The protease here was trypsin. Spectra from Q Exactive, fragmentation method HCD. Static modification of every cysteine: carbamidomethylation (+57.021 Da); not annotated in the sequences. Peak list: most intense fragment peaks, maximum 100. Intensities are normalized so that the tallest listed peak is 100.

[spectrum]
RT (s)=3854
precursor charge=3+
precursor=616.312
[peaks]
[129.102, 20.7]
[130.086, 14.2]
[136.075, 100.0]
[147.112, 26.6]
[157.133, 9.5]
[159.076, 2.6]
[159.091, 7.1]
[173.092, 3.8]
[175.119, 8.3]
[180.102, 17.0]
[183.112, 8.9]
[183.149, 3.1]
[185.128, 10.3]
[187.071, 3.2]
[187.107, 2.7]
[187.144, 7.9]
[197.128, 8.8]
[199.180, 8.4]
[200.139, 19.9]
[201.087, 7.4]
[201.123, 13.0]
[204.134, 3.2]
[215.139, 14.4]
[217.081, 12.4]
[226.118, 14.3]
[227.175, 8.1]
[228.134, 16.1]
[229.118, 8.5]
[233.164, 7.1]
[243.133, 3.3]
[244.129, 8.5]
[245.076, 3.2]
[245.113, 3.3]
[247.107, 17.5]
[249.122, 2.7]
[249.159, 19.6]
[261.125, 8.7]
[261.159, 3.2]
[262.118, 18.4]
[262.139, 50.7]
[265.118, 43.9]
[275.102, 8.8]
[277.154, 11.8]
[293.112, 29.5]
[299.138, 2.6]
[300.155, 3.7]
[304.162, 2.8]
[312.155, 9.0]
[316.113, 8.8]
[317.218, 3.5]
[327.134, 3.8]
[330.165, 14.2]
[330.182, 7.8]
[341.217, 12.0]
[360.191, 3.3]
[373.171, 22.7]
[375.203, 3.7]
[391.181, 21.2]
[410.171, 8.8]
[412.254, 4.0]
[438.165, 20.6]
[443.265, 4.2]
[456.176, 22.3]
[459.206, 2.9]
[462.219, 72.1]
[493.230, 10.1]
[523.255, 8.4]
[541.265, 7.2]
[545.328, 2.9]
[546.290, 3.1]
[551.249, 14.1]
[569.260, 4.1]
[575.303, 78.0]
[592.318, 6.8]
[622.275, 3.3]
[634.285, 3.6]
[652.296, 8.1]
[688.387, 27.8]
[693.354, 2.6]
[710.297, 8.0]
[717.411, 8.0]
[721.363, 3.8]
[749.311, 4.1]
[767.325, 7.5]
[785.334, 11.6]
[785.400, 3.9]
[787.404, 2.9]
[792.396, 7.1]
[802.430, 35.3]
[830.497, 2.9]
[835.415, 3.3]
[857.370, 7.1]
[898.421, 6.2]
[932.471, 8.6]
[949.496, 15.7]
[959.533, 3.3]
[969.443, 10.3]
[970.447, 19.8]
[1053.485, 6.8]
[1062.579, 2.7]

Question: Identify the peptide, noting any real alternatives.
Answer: EYYITDLFNLLAEDK
Confidence in the match: 90%
Next best: none found

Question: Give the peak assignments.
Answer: 129.102: y1-H2O, 130.086: y1-NH3, 136.075: Imm-Y, 147.112: y1, 157.133: int LA-CO, 173.092: int AE-CO, 185.128: int LA, 187.144: int IT-CO, 197.128: int IT-H2O, 199.180: int LL-CO, 200.139: int NL-CO, 201.087: int AE, 201.123: int DL-CO, 215.139: int IT, 217.081: int TD, 227.175: int LL, 228.134: int NL, 229.118: int DL, 233.164: int LF-CO, 244.129: y2-H2O, 245.076: int ED, 245.113: y2-NH3, 249.159: int YI-CO, 261.159: int LF, 262.118: int FN, 262.139: y2, 265.118: a2, 275.102: b2-H2O, 277.154: int YI, 293.112: b2, 299.138: int YY-CO, 312.155: int ITD-H2O, 316.113: int AED, 327.134: int YY, 330.165: int ITD, 341.217: int NLL, 373.171: y3-H2O, 375.203: int LFN, 391.181: y3, 412.254: int NLLA, 438.165: b3-H2O, 456.176: b3, 462.219: y4, 493.230: int YITD, 541.265: a4, 551.249: b4-H2O, 569.260: b4, 575.303: y5, 652.296: b5-H2O, 688.387: y6, 767.325: b6-H2O, 785.334: b6, 785.400: y7-NH3, 802.430: y7, 898.421: b7, 932.471: y8-NH3, 949.496: y8, 1062.579: y9